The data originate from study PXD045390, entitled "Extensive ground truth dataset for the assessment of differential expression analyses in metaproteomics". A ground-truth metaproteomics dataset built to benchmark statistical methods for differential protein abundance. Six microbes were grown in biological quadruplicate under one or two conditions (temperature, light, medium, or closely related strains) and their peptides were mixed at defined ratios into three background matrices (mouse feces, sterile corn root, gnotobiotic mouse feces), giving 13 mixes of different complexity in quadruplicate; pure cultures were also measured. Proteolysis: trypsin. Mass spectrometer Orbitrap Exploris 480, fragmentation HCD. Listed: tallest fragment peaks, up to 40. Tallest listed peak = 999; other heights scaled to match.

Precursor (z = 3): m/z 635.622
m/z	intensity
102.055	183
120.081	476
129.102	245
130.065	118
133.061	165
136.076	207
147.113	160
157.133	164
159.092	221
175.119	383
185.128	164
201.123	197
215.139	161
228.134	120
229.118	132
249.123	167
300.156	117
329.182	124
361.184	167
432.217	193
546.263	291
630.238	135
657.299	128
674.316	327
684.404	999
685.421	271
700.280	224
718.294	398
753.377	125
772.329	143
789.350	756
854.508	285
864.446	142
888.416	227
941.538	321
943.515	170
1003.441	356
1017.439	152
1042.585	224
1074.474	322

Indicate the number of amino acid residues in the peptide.
18 residues.

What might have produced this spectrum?
  QGSMWGAIADVDQNAADR | 99%

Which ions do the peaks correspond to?
157.133 AI-CO internal | 159.092 immonium W | 175.119 y1 | 185.128 AI internal | 300.156 IAD internal | 361.184 y3 | 432.217 y4 | 546.263 y5 | 630.238 b6-NH3 | 657.299 y6-NH3 | 674.316 y6 | 700.280 b7-H2O | 718.294 b7 | 772.329 y7-NH3 | 789.350 y7 | 888.416 y8 | 1003.441 y9 | 1017.439 b10 | 1074.474 y10
Probably mixed in: GGITSGIPADLIR [z=2] - 228.134 b3 | 329.182 b4 | 684.404 y6 | 854.508 y8 | 941.538 y9 | 1042.585 y10